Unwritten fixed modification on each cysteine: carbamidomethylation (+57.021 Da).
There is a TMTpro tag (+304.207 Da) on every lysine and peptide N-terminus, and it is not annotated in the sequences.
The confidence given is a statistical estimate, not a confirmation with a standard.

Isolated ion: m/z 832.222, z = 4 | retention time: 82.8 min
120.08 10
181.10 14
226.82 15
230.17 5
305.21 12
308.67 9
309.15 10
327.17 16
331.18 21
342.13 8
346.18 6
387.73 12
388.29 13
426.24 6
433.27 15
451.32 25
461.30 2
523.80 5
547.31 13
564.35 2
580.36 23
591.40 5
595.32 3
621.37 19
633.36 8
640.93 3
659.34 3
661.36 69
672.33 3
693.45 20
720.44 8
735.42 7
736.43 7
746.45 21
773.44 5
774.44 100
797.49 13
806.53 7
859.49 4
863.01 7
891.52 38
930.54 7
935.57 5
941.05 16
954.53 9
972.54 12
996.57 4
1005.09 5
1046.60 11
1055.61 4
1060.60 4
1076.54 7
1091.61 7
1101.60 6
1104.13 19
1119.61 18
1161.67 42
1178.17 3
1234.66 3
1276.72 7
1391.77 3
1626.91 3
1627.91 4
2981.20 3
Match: QNNIPTFPTQVGMKPEEILEK
Posterior probability: 99%
PTMs: only the fixed ones
Monoisotopic mass: 3324.8573 Da
Intensity explained: 79%
Protein match: Signal recognition particle protein (srp54, Q6ML93)
Location: 160-180
Neutral mass: 3324.859 Da
Residues the ladder does not order: P5-T6, P15-E16
Ions assigned:
120.08: F immonium
305.21: cleaved tag
309.15: internal PTQ-H2O
327.17: internal PTQ
346.18: internal PTF
426.24: internal NIPT
433.27: b1
451.32: y1
523.80: y6-H2O++
547.31: b2
564.35: internal MK
580.36: y2
621.37: internal GMK
633.36: a3
661.36: b3
672.33: internal PTFPTQ
693.45: y3
720.44: internal VGMK
736.43: y14+++
746.45: a4
774.44: b4
797.49: y8++
806.53: y4
863.01: y9++
891.52: y10++
935.57: y5
941.05: y11++
954.53: b6-H2O
972.54: b6
996.57: y12-NH3++
1005.09: y12++
1046.60: y6-H2O
1055.61: y13++
1091.61: a7
1101.60: b7-H2O
1104.13: y14++
1119.61: b7
1161.67: y7
1276.72: y17++

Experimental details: Organism: Bdellovibrio bacteriovorus HD100. Experimental condition: strain: HD100 and K-12 MG1655; material: cell pellet; genotype: wild type; medium: Ca/HEPES buffer. Enzymatic digestion was performed using trypsin. Recorded on Orbitrap Fusion Lumos.